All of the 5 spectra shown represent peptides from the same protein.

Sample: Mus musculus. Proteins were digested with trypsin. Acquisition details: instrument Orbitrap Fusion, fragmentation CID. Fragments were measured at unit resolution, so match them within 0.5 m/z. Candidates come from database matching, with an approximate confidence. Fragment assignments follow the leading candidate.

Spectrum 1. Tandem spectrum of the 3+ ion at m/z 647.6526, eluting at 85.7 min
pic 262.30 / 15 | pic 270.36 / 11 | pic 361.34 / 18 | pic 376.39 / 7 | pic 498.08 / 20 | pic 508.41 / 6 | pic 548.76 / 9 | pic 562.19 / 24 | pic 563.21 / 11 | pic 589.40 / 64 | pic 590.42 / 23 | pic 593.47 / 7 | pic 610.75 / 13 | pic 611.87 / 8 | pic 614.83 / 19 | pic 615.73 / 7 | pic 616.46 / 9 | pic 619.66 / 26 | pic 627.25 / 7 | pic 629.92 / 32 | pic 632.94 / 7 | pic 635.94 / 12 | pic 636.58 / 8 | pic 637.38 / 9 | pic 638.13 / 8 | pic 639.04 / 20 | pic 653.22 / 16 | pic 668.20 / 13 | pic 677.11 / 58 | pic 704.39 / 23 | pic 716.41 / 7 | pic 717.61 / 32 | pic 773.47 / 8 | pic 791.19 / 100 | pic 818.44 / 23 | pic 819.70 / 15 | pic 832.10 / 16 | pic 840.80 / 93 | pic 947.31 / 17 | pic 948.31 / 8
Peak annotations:
- y5, 589.40
- y6, 704.39
- y8, 947.31
- y9^2+, 653.22
- y10^2+, 717.61
- y11^2+, 791.19
- y12^2+, 840.80
- b2, 262.30
- b3, 361.34
- b4, 508.41
- b5, 637.38
- b6^2+, 498.08
- b7^2+, 562.19
- b8^2+, 619.66
- b9^2+, 677.11
- b10-18^2+, 716.41
- y7 or b12^2+, 818.44
- y5 isotope, 590.42
- y8 isotope, 948.31
Interpretation: TC[Carbamidomethyl]VFEK[TMT6plex]ENDPSVMR (99%)

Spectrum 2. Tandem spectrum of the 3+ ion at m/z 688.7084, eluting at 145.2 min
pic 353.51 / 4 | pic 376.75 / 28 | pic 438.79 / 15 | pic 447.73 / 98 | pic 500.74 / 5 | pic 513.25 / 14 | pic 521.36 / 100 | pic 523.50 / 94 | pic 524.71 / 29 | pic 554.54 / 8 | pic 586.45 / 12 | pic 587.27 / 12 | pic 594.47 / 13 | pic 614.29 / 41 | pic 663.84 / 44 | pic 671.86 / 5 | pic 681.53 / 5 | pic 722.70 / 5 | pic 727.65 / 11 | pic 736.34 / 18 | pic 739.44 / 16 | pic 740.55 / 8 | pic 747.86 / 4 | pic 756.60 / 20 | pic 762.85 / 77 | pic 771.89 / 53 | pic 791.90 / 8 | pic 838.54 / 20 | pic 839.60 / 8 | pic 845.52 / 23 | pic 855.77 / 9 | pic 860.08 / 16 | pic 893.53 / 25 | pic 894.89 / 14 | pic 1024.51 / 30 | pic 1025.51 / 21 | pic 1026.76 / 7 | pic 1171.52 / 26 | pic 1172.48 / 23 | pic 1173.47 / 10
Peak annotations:
- y2, 523.50
- y3, 594.47
- y4, 681.53
- y6, 893.53
- y6^2+, 447.73
- y8^2+, 614.29
- y9^2+, 663.84
- y10^2+, 727.65
- y12^2+, 791.90
- y13^2+, 855.77
- b5, 554.54
- b7, 739.44
- b8, 838.54
- b9, 1024.51
- b9^2+, 513.25
- b10, 1171.52
- b10^2+, 586.45
- b13^2+, 736.34
- b14^2+, 771.89
- b7 isotope, 740.55
- b8 isotope, 839.60
- b9 isotope, 1025.51
- b10 isotope, 1172.48
Interpretation: IIQQAGQVWFPDSAFK[TMT6plex] (99%)

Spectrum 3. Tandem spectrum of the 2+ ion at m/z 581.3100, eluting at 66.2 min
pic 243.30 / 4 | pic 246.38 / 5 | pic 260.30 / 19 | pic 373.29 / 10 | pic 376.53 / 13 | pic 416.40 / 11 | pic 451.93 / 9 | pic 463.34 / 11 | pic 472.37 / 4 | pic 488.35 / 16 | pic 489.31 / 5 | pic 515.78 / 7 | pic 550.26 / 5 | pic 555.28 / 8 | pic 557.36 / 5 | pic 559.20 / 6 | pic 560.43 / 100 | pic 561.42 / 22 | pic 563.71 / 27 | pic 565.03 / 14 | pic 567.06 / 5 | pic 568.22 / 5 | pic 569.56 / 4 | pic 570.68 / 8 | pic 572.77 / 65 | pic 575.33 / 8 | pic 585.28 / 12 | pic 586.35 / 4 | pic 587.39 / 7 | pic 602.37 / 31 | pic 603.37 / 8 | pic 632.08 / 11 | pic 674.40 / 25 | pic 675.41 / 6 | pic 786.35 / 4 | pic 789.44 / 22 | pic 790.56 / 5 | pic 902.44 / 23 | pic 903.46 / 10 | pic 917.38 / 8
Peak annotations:
- y1, 376.53
- y2, 463.34
- y3, 560.43
- y4, 674.40
- y5, 789.44
- y6, 902.44
- y6^2+, 451.93
- y7^2+, 515.78
- b2, 260.30
- b3, 373.29
- b4, 488.35
- b5, 602.37
- b7, 786.35
- b2-17, 243.30
- b5-17, 585.28
- precursor-18^2+, 572.77
- b4 isotope, 489.31
- y3 isotope, 561.42
- b5-17 isotope, 586.35
- b5 isotope, 603.37
- y4 isotope, 675.41
- y5 isotope, 790.56
- y6 isotope, 903.46
Interpretation: MQLDNPSK[TMT6plex] (99%)

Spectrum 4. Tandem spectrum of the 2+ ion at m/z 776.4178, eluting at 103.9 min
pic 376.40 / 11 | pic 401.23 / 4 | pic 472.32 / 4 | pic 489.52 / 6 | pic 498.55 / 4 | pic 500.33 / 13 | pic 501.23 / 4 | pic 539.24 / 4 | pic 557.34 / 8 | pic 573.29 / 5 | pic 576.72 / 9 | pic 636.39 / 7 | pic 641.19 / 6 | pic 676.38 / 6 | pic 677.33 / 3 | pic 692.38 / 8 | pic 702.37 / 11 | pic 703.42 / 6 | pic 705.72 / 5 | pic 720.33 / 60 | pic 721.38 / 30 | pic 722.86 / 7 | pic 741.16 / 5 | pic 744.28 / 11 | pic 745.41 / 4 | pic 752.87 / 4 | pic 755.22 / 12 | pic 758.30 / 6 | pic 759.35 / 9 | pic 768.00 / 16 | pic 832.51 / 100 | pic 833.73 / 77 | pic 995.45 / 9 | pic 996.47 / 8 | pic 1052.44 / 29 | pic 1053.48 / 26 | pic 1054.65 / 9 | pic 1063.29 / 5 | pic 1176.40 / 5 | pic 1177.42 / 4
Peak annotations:
- y1, 376.40
- y2, 489.52
- y3, 636.39
- y5, 832.51
- y6, 995.45
- y6^2+, 498.55
- y7, 1052.44
- y8^2+, 576.72
- y11^2+, 741.16
- b4, 401.23
- b5, 500.33
- b6, 557.34
- b7, 720.33
- b10, 1063.29
- b11, 1176.40
- b6-18, 539.24
- b7-18, 702.37
- a7, 692.38
- b5 isotope, 501.23
- b7-18 isotope, 703.42
- b7 isotope, 721.38
- b11 isotope, 1177.42
Interpretation: AAEEVGYPVM[Oxidation]IK[TMT6plex] (99%)

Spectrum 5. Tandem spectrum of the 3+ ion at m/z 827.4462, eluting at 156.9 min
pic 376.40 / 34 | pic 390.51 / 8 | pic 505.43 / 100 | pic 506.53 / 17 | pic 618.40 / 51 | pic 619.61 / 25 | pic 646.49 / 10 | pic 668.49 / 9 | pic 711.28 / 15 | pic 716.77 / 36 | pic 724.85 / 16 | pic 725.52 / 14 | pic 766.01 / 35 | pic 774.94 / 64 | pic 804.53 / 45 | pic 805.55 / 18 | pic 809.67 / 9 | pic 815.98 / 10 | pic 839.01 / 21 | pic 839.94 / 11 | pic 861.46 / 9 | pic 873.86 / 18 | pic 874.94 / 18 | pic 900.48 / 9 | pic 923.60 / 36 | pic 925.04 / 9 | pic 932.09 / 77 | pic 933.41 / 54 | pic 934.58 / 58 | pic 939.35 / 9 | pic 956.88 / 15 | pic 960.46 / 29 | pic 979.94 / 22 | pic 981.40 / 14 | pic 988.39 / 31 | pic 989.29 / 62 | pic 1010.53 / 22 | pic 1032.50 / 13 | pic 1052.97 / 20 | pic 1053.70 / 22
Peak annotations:
- y1, 376.40
- y2, 505.43
- y3, 618.40
- y4, 804.53
- y5, 933.41
- y6, 1032.50
- y9^2+, 809.67
- y11^2+, 923.60
- y12^2+, 981.40
- y13^3+, 716.77
- b9^2+, 668.49
- b10^2+, 724.85
- b12^2+, 839.01
- b13^2+, 932.09
- b14^2+, 988.39
- b15^2+, 1052.97
- y2 isotope, 506.53
- y4 isotope, 805.55
Interpretation: AYVWDNNK[TMT6plex]DLVEWLEK[TMT6plex] (99%)

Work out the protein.
Acetyl-CoA carboxylase 1 (Acaca, Q5SWU9).